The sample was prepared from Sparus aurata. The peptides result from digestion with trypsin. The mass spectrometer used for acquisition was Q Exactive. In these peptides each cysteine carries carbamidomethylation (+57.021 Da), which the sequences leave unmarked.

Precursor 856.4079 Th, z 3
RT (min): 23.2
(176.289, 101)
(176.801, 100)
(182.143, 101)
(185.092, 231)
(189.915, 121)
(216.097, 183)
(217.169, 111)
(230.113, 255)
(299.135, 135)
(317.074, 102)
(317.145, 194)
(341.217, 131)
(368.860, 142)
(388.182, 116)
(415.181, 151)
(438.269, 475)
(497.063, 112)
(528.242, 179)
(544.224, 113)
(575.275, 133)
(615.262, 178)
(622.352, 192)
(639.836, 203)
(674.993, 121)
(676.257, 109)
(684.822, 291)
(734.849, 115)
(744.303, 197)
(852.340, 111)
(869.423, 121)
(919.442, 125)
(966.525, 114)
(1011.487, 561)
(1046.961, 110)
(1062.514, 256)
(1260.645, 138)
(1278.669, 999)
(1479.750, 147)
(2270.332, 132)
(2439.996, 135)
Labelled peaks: 341.217 is y3 | 438.269 is y4 | 622.352 is y6 | 966.525 is y9 | 1278.669 is y12 | 639.836 is y12^2+ | 919.442 is y17^2+ | 1011.487 is y19^2+ | 230.113 is b3 | 317.145 is b4 | 1260.645 is y12-H2O | 299.135 is b4-H2O | 528.242 is b6-H2O | 185.092 is internal-PS | 216.097 is internal-SQ | 388.182 is internal-ASQT | 415.181 is internal-PSTE | 544.224 is internal-PSTEE | 615.262 is internal-PSTEEA
Leading candidate: SAASQTPSTEEAEPSQSEKPSPPPK (0.90)
Modified residues: none
Chemical formula: C107H171N29O44
Monoisotopic mass: 2566.2035 Da
Share of listed intensity explained: 62%
Bonds covered: 9 of 24
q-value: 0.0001
Protein's organism: Sparus aurata
Order not fixed by the main ion series: S1-A3, Q5-T6, P7-S8, T9-E13, P14-Q16, S17-K19, P20-S21, P23-K25